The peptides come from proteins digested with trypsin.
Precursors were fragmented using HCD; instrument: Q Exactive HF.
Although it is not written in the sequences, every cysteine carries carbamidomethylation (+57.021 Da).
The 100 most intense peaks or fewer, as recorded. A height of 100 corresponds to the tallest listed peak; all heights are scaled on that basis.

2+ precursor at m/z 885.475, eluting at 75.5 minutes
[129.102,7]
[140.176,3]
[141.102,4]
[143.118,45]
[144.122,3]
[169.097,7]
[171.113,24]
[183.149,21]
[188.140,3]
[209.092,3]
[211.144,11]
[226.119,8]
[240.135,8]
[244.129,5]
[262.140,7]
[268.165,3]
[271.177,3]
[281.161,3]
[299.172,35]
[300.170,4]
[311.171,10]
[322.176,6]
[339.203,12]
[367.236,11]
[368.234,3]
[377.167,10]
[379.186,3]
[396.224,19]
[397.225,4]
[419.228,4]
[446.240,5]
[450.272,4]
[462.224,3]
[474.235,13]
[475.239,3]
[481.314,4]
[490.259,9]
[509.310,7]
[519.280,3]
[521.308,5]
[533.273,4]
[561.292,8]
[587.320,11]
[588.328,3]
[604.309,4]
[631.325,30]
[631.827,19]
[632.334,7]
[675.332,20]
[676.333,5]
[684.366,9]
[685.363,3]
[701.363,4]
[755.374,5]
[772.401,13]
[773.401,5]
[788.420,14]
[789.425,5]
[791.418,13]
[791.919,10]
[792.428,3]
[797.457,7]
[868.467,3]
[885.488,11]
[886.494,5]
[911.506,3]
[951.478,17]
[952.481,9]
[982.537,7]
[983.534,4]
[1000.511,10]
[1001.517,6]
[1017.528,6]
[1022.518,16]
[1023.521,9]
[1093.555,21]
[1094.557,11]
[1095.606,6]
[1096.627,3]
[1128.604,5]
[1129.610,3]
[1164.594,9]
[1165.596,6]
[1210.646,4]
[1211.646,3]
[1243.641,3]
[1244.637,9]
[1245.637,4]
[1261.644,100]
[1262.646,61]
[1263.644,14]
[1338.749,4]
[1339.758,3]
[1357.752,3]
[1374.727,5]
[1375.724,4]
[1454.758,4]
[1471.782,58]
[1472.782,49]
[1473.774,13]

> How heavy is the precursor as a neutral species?
The expression (m/z − 1.00728) × 2 evaluates to 1768.935 Da.

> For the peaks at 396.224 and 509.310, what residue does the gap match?
A residue mass of 113.084, that of leucine or isoleucine (L/I), matches the observed gap of 113.086.

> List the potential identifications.
1. GIQPLPAAAYINAIDKD (99%)

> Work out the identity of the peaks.
262.140 [y2] | 377.167 [y3] | 561.292 [y5] | 675.332 [y6] | 788.420 [y7] | 951.478 [y8] | 1022.518 [y9] | 1093.555 [y10] | 1164.594 [y11] | 1261.644 [y12] | 631.325 [y12++] | 1374.727 [y13] | 1471.782 [y14] | 171.113 [b2] | 299.172 [b3] | 396.224 [b4] | 509.310 [b5] | 982.537 [b10] | 244.129 [y2-H2O] | 1243.641 [y12-H2O] | 1454.758 [y14-NH3] | 791.418 [y15-H2O++] | 281.161 [b3-H2O] | 143.118 [a2] | 271.177 [a3] | 481.314 [a5] | 141.102 [internal PA-CO] | 169.097 [internal PA] | 183.149 [internal PL-CO] | 211.144 [internal PL] | 226.119 [internal QP] | 240.135 [internal PAA] | 311.171 [internal PAAA] | 339.203 [internal IQP] | 419.228 [internal AAYI] | 450.272 [internal PLPAA] | 474.235 [internal PAAAY] | 521.308 [internal PLPAAA] | 587.320 [internal PAAAYI] | 144.122 [a2 M+1] | 397.225 [b4 M+1] | 475.239 [internal PAAAY M+1] | 588.328 [internal PAAAYI M+1] | 631.827 [y12++ M+1] | 632.334 [y12++ M+2] | 676.333 [y6 M+1] | 789.425 [y7 M+1] | 791.919 [y15-H2O++ M+1] | 952.481 [y8 M+1] | 983.534 [b10 M+1] | 1023.521 [y9 M+1] | 1094.557 [y10 M+1] | 1165.596 [y11 M+1] | 1262.646 [y12 M+1] | 1263.644 [y12 M+2] | 1375.724 [y13 M+1] | 1472.782 [y14 M+1] | 1473.774 [y14 M+2]